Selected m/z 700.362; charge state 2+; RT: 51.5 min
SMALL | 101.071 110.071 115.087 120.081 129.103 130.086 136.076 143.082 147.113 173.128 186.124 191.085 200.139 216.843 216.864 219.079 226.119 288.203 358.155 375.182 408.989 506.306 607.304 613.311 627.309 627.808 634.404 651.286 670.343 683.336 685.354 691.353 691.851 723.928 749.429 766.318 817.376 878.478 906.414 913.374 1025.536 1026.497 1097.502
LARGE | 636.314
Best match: SMRFEDFLARK (prob. 0.99)
Modified residues: none | Measured neutral mass: 1398.709 Da
Peak identities:
  120.08 Imm-F
  129.10 y1-H2O
  130.09 y1-NH3
  147.11 y1
  191.09 a2
  219.08 b2
  358.16 b3-NH3
  375.18 b3
  627.31 b10++
  627.81 b10++ isotope
  634.40 y5
  651.29 b5
  691.35 parent-H2O++
  691.85 parent-NH3++
  749.43 y6
  766.32 b6
  878.48 y7
  913.37 b7
  1025.54 y8
  1097.50 b9

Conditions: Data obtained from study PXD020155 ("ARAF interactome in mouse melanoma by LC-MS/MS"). Sample species: Mus musculus. Recorded for this sample: strain: NRAS-mutated mouse melanoma cells; material: cultured melanoma cells; medium: HAM F-12 with 10% fetal bovine serum; extract: anti-ARAF immunoprecipitation, on-bead tryptic digest. Enzymatic digestion was performed using trypsin. Run on Q Exactive HF-X, fragmented with HCD.